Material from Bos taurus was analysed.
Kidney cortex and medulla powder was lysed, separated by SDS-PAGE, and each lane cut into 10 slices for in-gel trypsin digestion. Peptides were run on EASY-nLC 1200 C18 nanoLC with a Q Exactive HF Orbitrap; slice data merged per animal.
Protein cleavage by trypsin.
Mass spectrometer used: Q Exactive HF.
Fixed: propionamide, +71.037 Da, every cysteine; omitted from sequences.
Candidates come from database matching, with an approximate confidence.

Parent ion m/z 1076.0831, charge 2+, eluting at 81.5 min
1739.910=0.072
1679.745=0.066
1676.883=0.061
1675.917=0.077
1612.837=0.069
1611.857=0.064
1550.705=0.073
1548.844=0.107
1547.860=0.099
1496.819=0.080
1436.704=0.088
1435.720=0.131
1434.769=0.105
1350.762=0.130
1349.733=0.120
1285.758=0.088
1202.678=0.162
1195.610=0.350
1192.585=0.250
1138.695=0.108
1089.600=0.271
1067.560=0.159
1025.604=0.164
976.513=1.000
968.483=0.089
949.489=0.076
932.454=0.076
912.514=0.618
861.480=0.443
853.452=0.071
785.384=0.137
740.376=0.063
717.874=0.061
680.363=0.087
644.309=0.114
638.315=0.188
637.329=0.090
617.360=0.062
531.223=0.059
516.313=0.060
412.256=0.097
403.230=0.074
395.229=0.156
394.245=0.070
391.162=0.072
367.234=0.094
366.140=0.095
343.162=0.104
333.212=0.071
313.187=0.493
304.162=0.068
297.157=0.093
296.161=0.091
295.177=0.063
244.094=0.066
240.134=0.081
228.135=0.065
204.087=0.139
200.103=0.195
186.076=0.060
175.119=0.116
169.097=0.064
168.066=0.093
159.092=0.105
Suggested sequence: QALVQDFFLLPAQSM[Oxidation]ISVK
Confidence: 0.99
Modifications: oxidation on M15 | Formula: C99H159N23O28S | Calculated monoisotopic mass: 2150.1446 Da | Matched intensity: 60% | Protein's organism: Bos taurus | Measured neutral mass: 2150.152 Da | Order not shown by the fragments: Q1-A2, P11-Q13, S14-I16, S17-K19
Identified fragments: y9 at 976.513; y9-CH4SO at 912.514; b3 at 313.187; y10 at 1089.600; b2 at 200.103; b6-NH3 at 638.315; y10-CH4SO at 1025.604; y11 at 1202.678; prec-NH3^2 at 1067.560; b4-NH3 at 395.229; b7-NH3 at 785.384; y12 at 1349.733; internal-PAQSM[Oxidation]I at 644.309; internal-VQD at 343.162; b4 at 412.256; internal-PAQ at 297.157; b3-NH3 at 296.161; b6-H2O at 637.329; y12-CH4SO at 1285.758; y6 at 680.363; y13 at 1496.819; b8-NH3 at 932.454; b8 at 949.489; y15 at 1739.910; internal-QDF at 391.162; y3 at 333.212; b4-H2O at 394.245; internal-QD at 244.094; internal-VQ at 228.135; y14 at 1611.857; internal-PA at 169.097; b3-H2O at 295.177; internal-PAQSM[Oxidation] at 531.223